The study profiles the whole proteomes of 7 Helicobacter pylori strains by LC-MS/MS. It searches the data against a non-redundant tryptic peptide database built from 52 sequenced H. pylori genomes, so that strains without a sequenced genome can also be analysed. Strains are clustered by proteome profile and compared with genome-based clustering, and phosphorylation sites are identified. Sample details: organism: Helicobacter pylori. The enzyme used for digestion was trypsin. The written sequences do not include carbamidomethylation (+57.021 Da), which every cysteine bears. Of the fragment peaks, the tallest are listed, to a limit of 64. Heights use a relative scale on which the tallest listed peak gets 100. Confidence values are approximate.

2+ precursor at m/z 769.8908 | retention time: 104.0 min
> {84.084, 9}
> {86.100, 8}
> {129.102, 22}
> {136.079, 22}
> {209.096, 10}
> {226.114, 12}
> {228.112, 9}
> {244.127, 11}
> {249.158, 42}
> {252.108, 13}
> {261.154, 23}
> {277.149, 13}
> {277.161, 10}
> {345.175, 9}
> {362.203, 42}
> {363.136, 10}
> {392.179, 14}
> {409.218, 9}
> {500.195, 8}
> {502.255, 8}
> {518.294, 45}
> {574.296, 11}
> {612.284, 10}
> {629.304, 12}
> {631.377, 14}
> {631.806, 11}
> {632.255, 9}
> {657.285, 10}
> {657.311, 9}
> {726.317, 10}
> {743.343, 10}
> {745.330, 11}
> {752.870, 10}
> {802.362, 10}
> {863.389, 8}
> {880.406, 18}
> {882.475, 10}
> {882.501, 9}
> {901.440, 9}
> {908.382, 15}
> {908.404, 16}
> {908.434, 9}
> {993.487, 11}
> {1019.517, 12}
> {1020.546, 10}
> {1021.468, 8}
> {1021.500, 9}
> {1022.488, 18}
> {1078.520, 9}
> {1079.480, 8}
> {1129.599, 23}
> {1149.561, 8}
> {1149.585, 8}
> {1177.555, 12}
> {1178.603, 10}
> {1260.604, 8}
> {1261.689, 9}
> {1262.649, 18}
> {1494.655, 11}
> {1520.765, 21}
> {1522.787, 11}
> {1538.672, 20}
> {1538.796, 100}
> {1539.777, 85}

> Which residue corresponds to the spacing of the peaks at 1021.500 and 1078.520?
The distance between the peaks is 57.020, which fits the residue mass of glycine (G), 57.021.

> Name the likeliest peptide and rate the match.
YIDQHNHIGVTNK (0.99)

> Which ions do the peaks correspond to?
y1-H2O+ = 129.102; y2-NH3+ = 244.127; a2+ = 249.158; y2+ = 261.154; b2+ = 277.149; y3-NH3+ = 345.175; y3+ = 362.203; b3+ = 392.179; internal HNHI = 502.255; y5+ = 518.294; y10++ = 574.296; a5+ = 629.304; y6+ = 631.377; y11++ = 631.806; b5+ = 657.311; a7+ = 880.406; y8+ = 882.475; b7+ = 908.404; a8+ = 993.487; b8+ = 1021.500; b9+ = 1078.520; y10-H2O+ = 1129.599; b10+ = 1177.555; b11-H2O+ = 1260.604; y11+ = 1262.649

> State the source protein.
Nucleotidyl transferase AbiEii/AbiGii toxin family protein (RGC53_06005, A0AAW8XET8, Helicobacter pylori), residues 98 to 110 (other genes whose proteins hold it: 26).